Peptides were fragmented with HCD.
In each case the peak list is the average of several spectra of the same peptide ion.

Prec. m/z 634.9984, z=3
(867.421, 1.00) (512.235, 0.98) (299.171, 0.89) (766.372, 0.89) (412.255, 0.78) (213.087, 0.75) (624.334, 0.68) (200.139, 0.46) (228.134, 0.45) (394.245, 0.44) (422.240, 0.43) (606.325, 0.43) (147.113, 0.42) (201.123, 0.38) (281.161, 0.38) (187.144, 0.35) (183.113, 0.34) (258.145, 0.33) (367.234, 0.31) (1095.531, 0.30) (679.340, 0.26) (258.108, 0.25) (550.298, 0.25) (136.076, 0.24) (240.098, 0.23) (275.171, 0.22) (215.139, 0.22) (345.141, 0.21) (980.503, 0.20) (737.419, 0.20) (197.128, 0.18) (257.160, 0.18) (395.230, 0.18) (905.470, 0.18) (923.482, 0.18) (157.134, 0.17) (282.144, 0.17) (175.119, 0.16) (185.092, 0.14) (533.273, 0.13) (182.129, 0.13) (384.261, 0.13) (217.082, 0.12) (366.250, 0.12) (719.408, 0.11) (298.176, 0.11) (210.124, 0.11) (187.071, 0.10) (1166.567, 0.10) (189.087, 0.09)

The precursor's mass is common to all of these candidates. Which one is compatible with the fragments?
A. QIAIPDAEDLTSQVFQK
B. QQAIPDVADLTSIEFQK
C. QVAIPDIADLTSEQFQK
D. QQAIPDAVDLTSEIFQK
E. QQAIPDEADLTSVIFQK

C, which is QVAIPDIADLTSEQFQK. b and y ion matches: 4 for A, 3 for B, 16 for C, 3 for D and 3 for E.

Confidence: 99%
Interpreted peaks: [(147.113, "y(1)"), (275.171, "y(2)"), (422.240, "y(3)"), (550.298, "y(4)"), (679.340, "y(5)"), (766.372, "y(6)"), (867.421, "y(7)"), (980.503, "y(8)"), (1095.531, "y(9)"), (1166.567, "y(10)"), (228.134, "b(2)"), (299.171, "b(3)"), (412.255, "b(4)"), (624.334, "b(6)"), (737.419, "b(7)"), (923.482, "b(9)"), (257.160, "y(2)-H2O"), (258.145, "y(2)-NH3"), (533.273, "y(4)-NH3"), (210.124, "b(2)-H2O"), (281.161, "b(3)-H2O"), (282.144, "b(3)-NH3"), (394.245, "b(4)-H2O"), (395.230, "b(4)-NH3"), (606.325, "b(6)-H2O"), (719.408, "b(7)-H2O"), (905.470, "b(9)-H2O"), (200.139, "a(2)"), (384.261, "a(4)"), (185.092, "int. PD-CO"), (187.071, "int. AD"), (187.144, "int. LT-CO"), (189.087, "int. TS"), (197.128, "int. LT-H2O"), (213.087, "int. PD"), (215.139, "int. LT"), (217.082, "int. SE"), (240.098, "int. EQ-H2O"), (258.108, "int. EQ"), (345.141, "int. SEQ"), (512.235, "int. PDIAD")]